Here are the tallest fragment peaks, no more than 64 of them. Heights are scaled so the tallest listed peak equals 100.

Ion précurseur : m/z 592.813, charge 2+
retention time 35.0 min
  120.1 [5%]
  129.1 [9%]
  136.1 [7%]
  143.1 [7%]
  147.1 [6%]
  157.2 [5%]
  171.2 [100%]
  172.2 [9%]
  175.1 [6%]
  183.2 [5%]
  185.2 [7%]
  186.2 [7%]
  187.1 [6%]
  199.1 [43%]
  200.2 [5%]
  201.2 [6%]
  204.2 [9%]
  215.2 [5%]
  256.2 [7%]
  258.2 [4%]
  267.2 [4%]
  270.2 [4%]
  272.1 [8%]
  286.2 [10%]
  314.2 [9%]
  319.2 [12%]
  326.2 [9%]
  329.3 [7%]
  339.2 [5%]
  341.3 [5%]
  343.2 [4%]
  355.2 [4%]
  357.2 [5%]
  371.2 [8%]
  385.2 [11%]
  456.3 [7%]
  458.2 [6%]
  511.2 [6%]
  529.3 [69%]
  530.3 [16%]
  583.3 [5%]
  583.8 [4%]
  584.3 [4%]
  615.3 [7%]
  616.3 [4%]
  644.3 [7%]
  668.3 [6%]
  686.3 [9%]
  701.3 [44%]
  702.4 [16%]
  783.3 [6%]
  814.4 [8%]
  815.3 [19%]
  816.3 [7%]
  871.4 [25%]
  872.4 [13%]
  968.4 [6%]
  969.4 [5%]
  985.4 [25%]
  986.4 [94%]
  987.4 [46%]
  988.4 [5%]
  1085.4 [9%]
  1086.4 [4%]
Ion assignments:
- 147.1: y1+ +K
- 204.2: y2+ +G
- 319.2: y3+ +D
- 529.3: y5+ +PI
- 644.3: y6+ +N[+0.9840]
- 701.3: y7+ +G
- 814.4: y8+ +L
- 871.4: y9+ +G
- 986.4: y10+ +D
- 1085.4: y11+ +V
- 199.1: b2+ +VV
- 314.2: b3+ +D
- 371.2: b4+ +G
- 129.1: y1-H2O+
- 511.2: y5-H2O+
- 968.4: y10-H2O+
- 171.2: a2+
- 286.2: a3+
- 343.2: a4+
- 456.3: a5+
- 583.8: precursor-H2O++
- 530.3: y5+ 13C
- 702.4: y7+ 13C
- 872.4: y9+ 13C
- 987.4: y10+ 13C
- 1086.4: y11+ 13C
Suggested sequence: VVDGLGN[+0.9840]PIDGK, confident, 98%
Intensity explained: 69% | Bonds covered: 10 of 11 | Precursor neutral mass: 1183.611 Da

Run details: Experimental condition: organism: marine plankton community; material: filtered near-surface seawater particles. The proteins were cleaved with trypsin. Spectra from Orbitrap Fusion. Low-resolution MS/MS; allow 0.5 m/z on fragment masses.